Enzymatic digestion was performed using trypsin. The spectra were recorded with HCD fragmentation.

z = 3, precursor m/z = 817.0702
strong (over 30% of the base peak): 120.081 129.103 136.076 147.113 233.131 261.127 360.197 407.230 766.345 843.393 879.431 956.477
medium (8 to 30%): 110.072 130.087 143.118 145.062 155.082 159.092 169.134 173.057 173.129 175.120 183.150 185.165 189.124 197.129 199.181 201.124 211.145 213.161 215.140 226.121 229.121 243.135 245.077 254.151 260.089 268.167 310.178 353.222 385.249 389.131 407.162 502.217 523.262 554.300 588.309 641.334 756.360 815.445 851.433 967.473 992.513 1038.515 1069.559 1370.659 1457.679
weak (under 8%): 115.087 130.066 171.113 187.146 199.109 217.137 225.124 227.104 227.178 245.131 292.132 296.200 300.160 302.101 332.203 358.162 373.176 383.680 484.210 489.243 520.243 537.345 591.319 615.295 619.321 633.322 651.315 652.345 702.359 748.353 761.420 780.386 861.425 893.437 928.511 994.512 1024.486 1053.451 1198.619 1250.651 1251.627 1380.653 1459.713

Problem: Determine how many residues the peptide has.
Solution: Residues: 21.

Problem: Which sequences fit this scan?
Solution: M[+15.9949]LVYQDLISGDELLSDSFPYK
ID confidence: 99%

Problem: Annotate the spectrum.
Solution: 147.11 y1 | 310.18 y2 | 407.23 y3 | 554.30 y4 | 641.33 y5 | 756.36 y6 | 843.39 y7 | 956.48 y8 | 1069.56 y9 | 1198.62 y10 | 1370.66 y12 | 1457.68 y13 | 261.13 b2 | 360.20 b3 | 523.26 b4 | 651.32 b5 | 766.35 b6 | 879.43 b7 | 992.51 b8 | 1380.65 b12 | 129.10 y1-H2O | 130.09 y1-NH3 | 197.13 b2-CH4SO | 296.20 b3-CH4SO | 861.43 b7-H2O | 233.13 a2 | 332.20 a3 | 851.43 a7 | 145.06 internal SG | 173.06 internal GD | 173.13 internal IS-CO | 185.17 internal LV-CO | 199.18 internal LI-CO | 201.12 internal IS | 213.16 internal LV | 215.14 internal EL-CO | 225.12 internal EL-H2O | 227.18 internal LI | 229.12 internal DL | 243.14 internal EL | 245.08 internal DE | 245.13 internal FP | 260.09 internal SGD | 292.13 internal YQ | 302.10 internal GDE | 358.16 internal DEL | 373.18 internal ISGD | 389.13 internal SGDE | 520.24 internal YQDL | 120.08 immonium F | 136.08 immonium Y

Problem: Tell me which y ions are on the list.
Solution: y1, y2, y3, y4, y5, y6, y7, y8, y9, y10, y12 and y13.

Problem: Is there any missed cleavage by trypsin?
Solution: No, none.

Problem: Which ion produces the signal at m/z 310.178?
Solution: m/z 310.178 is due to y2, that is, the last 2 residues (YK), charge 1+.

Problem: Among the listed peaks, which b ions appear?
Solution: b2, b3, b4, b5, b6, b7, b8 and b12.